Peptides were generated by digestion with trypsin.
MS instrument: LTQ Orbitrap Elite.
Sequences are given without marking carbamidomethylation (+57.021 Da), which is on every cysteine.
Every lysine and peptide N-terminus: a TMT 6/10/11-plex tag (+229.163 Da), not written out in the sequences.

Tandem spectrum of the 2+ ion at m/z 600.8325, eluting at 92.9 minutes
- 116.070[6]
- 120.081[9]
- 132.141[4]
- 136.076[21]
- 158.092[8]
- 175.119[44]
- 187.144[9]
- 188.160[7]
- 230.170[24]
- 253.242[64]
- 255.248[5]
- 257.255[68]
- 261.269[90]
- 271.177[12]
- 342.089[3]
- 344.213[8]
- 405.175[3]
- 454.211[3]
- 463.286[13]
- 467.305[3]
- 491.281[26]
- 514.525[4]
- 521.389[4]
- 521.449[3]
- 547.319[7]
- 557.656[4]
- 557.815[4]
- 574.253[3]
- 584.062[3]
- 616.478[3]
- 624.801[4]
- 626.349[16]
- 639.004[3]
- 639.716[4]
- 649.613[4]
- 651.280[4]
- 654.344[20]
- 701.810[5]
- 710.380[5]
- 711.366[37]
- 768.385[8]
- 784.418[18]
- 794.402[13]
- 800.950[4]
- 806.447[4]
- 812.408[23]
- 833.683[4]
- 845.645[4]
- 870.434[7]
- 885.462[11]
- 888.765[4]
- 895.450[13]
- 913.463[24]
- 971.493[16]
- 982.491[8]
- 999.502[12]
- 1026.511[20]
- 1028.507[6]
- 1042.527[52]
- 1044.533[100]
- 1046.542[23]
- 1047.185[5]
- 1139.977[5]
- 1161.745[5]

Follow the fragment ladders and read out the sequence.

The precursor at m/z 600.8325 with charge 2+ has a neutral mass of 1199.650 Da.

y ions in order from the C-terminus, measured from water plus a proton (19.018):
y1 175.119: +156.101 = R
y? 547.319: +372.200 = residues not identified by this step
y? 710.380: +163.061 = Y
What remains between the final y ion and the whole peptide (MH+)? 490.28 = a gap that could be F + N, after taking off the terminal +229.16

The b series is read from the N-terminus and starts from a proton (1.007):
b? 344.213: +343.206 = perhaps N, or G + G, after taking off the terminal +229.16
b? 491.281: +147.068 = F
b? 654.344: +163.063 = Y
b? 711.366: +57.022 = G
b? 812.408: +101.042 = T
b? 913.463: +101.055 = T
From the end of the b ladder to the whole peptide (MH+, less water): 269.18 = a gap that could be L/I + R

Between the cleavages of b 913.463 and y 175.119, by the precursor mass: 113.08 = L/I

So far the sequence reads <343.206>FYGTTLR, with masses in place of the unread parts. I and L are not distinguished.

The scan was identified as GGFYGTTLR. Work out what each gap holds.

[+229.1629]-GG weighs 343.206, for the gap of 343.206.
Total: 1199.650 Da calculated, 1199.650 Da from the precursor.

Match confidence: 99%
Assigned peaks:
120.081,immonium F
136.076,immonium Y
158.092,y1-NH3
175.119,y1
230.170,intact tag
271.177,y2-NH3
344.213,b2
463.286,a3
491.281,b3
547.319,y5
626.349,a4
654.344,b4
710.380,y6
711.366,b5
784.418,a6
794.402,b6-H2O
812.408,b6
885.462,a7
895.450,b7-H2O
913.463,b7